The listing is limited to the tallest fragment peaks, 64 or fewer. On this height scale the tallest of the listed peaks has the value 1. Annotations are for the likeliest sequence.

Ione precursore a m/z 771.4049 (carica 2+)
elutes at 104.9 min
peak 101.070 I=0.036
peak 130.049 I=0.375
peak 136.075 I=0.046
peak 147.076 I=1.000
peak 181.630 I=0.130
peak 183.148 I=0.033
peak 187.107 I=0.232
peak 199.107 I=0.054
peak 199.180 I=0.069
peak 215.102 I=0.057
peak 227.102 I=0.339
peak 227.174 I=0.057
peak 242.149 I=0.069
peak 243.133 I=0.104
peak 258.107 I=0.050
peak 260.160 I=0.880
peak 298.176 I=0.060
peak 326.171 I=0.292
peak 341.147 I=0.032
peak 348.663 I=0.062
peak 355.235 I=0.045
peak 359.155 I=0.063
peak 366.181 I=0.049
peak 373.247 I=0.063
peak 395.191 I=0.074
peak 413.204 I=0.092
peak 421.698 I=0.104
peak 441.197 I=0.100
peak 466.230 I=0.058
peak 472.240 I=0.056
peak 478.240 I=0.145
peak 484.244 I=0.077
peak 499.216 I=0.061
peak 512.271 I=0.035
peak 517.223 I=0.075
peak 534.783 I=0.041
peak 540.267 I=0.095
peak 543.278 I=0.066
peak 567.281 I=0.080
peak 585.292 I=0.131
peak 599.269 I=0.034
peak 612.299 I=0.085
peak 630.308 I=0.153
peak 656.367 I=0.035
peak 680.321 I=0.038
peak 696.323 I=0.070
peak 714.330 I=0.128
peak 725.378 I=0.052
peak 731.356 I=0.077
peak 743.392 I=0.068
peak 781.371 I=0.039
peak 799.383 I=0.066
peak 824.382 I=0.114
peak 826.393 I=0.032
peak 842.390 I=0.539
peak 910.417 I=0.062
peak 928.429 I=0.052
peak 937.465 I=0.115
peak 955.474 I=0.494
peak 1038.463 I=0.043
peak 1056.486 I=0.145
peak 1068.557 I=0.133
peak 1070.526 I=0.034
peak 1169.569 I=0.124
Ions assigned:
mz,ion
147.08,y1 +Q
260.16,y2 +L
373.25,y3 +I
215.10,b2 +DV
441.20,b4 +PE
540.27,b5 +V
799.38,b8 +SAT
928.43,b9 +E
1056.49,b10 +Q
1169.57,b11 +I
130.05,y1-NH3
242.15,y2-H2O
243.13,y2-NH3
355.24,y3-H2O
680.32,b7-H2O
781.37,b8-H2O
910.42,b9-H2O
1038.46,b10-H2O
187.11,a2
413.20,a4
512.27,a5
199.11,int(PE-CO)
199.18,int(II-CO)
227.10,int(PE)
227.17,int(II)
258.11,int(EQ)
326.17,int(VPE)
341.15,int(TEQ-H2O)
359.16,int(TEQ)
472.24,int(TEQI)
484.24,int(PEVSA)
585.29,int(PEVSAT)
101.07,imm. Q
Call: DVPEVSATEQIILQ
Conf.: very high, 99%
Other possibilities: n/a
Modifications: none; Formula: C67H112N16O25; Backbone bonds with an ion: 9 of 13; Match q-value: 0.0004; Source protein: DEAD-box ATP-dependent RNA helicase 35 (RH35, Q9LU46); Order not fixed by the main ion series: D1-V2, P3-E4, S6-T8

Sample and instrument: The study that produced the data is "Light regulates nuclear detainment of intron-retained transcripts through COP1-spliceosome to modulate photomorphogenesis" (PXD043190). The biological material was derived from Arabidopsis thaliana. Recorded for this sample: genotype: DCS2 overexpression (YFP tag); treatment: immunoprecipitation bait DCS2 (YFP tag). Proteolysis: trypsin. Fragmentation by HCD; spectra measured on Orbitrap Fusion.